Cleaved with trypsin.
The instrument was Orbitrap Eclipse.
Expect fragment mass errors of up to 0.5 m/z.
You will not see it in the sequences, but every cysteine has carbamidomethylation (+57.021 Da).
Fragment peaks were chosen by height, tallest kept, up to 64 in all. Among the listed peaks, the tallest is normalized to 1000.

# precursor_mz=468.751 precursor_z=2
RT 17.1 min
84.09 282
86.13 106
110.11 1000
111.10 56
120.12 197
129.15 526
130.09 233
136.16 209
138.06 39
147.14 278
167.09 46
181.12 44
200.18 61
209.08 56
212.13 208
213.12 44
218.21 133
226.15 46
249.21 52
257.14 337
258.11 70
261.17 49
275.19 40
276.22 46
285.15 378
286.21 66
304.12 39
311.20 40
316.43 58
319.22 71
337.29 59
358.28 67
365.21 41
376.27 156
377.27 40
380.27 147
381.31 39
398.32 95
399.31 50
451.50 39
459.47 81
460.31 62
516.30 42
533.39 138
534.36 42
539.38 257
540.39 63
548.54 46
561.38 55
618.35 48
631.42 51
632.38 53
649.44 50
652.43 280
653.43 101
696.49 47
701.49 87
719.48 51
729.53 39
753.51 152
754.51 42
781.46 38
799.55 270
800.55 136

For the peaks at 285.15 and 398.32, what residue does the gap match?
Observed 113.17, residue mass 113.08, matched to leucine or isoleucine (L/I).

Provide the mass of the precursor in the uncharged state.
Subtract 1.00728 from the m/z and multiply the result by 2: 935.487 Da.

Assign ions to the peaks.
147.14 -> y1, 218.21 -> y2, 319.22 -> y3, 376.27 -> y4, 539.38 -> y5, 652.43 -> y6, 799.55 -> y7, 285.15 -> b2, 398.32 -> b3, 561.38 -> b4, 618.35 -> b5, 719.48 -> b6, 129.15 -> y1-H2O, 200.18 -> y2-H2O, 358.28 -> y4-H2O, 781.46 -> y7-H2O, 380.27 -> b3-H2O, 701.49 -> b6-H2O, 257.14 -> a2, 533.39 -> a4, 86.13 -> imm L/I, 120.12 -> imm F, 136.16 -> imm Y, 377.27 -> y4 isotope, 381.31 -> b3-H2O isotope, 540.39 -> y5 isotope, 653.43 -> y6 isotope, 800.55 -> y7 isotope

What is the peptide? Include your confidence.
HFLYGTAK 0.99

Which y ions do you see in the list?
y1, y2, y3, y4, y5, y6 and y7.

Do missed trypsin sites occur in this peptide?
No.

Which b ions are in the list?
b2, b3, b4, b5 and b6.

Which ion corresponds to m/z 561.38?
You are looking at b4 at m/z 561.38, which corresponds to the first 4 residues (HFLY), charge 1+.